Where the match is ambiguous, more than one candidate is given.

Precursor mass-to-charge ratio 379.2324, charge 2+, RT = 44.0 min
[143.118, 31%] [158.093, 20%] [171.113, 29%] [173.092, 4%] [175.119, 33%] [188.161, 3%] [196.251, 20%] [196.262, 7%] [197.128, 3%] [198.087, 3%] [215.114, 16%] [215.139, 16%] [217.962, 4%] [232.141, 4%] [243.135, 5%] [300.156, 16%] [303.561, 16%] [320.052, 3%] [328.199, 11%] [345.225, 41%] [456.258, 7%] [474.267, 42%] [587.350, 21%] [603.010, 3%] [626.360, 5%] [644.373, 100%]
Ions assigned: {"175.119": "y1 +R", "232.141": "y2 +G", "345.225": "y3 +L", "474.267": "y4 +E", "587.350": "y5 +L", "171.113": "b2 +AV", "158.093": "y1-NH3", "215.114": "y2-NH3", "328.199": "y3-NH3", "456.258": "y4-H2O", "143.118": "a2", "215.139": "internal LE-CO", "243.135": "internal LE", "300.156": "internal ELG"}
Rank 1: AVLELGR
Estimated confidence: 70%
Runners-up: LQ(deam)GILGR (confidence 20%)
The fragments do not clearly separate these candidates.
Precursor neutral mass: 756.450 Da

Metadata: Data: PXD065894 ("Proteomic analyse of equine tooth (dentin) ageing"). Taxonomy: Equus caballus. Recorded for this sample: material: dentin. Protease for the digest: trypsin. Instrument | Q Exactive HF.